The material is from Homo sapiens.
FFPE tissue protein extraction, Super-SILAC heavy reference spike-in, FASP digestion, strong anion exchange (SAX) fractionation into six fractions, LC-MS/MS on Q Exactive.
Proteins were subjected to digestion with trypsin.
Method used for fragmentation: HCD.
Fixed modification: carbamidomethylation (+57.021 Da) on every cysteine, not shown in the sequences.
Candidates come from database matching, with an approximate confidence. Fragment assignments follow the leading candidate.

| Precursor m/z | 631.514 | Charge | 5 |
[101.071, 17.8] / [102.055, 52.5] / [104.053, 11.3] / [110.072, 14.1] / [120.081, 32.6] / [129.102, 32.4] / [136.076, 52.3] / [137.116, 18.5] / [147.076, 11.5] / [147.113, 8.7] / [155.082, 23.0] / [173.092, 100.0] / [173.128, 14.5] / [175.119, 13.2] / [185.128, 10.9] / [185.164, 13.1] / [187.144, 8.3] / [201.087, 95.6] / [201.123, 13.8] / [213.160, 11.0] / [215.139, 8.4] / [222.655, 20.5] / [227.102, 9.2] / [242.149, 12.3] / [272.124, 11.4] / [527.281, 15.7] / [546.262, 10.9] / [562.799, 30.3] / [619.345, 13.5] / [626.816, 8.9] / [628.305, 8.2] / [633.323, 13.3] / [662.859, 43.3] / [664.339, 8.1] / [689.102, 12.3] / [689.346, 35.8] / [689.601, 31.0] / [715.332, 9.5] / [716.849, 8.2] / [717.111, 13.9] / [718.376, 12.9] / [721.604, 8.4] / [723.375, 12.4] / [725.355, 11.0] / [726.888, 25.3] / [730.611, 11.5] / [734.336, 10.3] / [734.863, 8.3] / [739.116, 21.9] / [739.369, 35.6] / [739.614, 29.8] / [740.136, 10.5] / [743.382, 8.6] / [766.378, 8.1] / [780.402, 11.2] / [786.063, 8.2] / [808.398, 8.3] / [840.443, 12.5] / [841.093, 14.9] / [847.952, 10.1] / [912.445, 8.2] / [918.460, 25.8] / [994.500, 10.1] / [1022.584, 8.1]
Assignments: 175.12 y1 +R, 222.66 y3^2+ +LR, 527.28 y9^2+, 562.80 y10^2+ +A, 619.35 y11^2+ +L, 662.86 y12^2+ +S, 726.89 y13^2+ +Q, 847.95 y15^2+ +EL, 840.44 y21^3+, 918.46 y23^3+ +SM[Oxidation], 201.09 b2 +AE, 272.12 b3 +A, 808.40 b21^3+, 718.38 y13-17^2+, 173.09 a2, 173.13 internal-SL-28, 185.13 internal-LA, 201.12 internal-SL, 242.15 internal-QI, 101.07 immonium Q, 102.06 immonium E, 104.05 immonium M, 110.07 immonium H, 136.08 immonium Y
Candidates, best first:
1. AEAESM[Oxidation]YQIKYEELQSLAGKHGDDLRR (very high)
Modifications: oxidation on M6
Formula: C134H213N39O47S
Theoretical neutral mass: 3152.5197 Da
Explained intensity: 53%
Protein match: Keratin, type II cytoskeletal 8 (KRT8, P05787)
Position in protein: 276-302
Precursor neutral mass: 3152.534 Da